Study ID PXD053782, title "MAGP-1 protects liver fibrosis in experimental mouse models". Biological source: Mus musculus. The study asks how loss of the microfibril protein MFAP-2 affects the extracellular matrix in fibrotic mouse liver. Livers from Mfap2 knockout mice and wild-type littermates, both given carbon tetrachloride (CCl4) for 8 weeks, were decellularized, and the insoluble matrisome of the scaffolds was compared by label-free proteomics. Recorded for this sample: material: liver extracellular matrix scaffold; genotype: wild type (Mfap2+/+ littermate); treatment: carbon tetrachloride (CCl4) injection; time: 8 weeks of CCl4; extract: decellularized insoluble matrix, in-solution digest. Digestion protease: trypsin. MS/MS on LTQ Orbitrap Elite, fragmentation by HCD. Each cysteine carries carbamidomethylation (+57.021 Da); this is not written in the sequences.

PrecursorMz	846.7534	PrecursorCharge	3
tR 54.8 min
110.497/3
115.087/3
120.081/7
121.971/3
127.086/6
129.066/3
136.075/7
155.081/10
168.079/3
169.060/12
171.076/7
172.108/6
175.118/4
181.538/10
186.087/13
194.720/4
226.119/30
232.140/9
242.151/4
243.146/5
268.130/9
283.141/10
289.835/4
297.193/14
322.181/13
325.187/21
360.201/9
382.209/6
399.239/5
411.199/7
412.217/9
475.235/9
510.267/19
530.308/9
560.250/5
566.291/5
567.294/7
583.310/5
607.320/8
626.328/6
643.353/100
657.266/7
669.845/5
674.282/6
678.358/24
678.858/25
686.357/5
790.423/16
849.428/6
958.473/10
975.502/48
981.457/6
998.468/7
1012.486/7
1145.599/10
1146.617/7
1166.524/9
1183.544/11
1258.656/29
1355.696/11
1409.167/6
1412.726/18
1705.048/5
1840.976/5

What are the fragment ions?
{"120.081": "F immonium", "127.086": "internal PG-CO", "129.066": "internal GA", "136.075": "Y immonium", "155.081": "internal PG", "168.079": "b2-H2O", "169.060": "b2-NH3", "171.076": "internal P[Oxidation]G", "175.118": "y1", "186.087": "b2", "226.119": "internal QP", "232.140": "y2", "242.151": "internal LQ", "268.130": "internal GPP[Oxidation]", "283.141": "b3", "322.181": "y6²⁺", "325.187": "internal PGAV", "360.201": "y3", "382.209": "internal VGPQ", "411.199": "b5", "412.217": "internal P[Oxidation]GLQ", "510.267": "b6", "530.308": "y5", "560.250": "internal PQGYN", "566.291": "internal PP[Oxidation]GLQG", "567.294": "b7", "626.328": "y6-NH3", "643.353": "y6", "669.845": "y13-NH3²⁺", "678.358": "y13²⁺", "678.858": "y13²⁺ iso1", "790.423": "y7", "849.428": "b10", "958.473": "y9-NH3", "975.502": "y9", "1012.486": "b11", "1145.599": "y11", "1166.524": "b13-NH3", "1183.544": "b13", "1258.656": "y12", "1355.696": "y13", "1412.726": "y14"}

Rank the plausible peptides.
GQPGAVGPQGYNGPP[Oxidation]GLQGFP[Oxidation]GLQGR
Confidence: 90%

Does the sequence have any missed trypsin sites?
No missed sites.

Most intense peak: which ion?
You are looking at y6 at m/z 643.353, which corresponds to the last 6 residues (PGLQGR), charge 1+.

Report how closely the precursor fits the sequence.
Calc. m/z 846.7543, error -1.1 ppm.

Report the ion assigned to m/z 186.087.
mz=186.087; ion=b2; description=the first 2 residues (GQ), charge 1+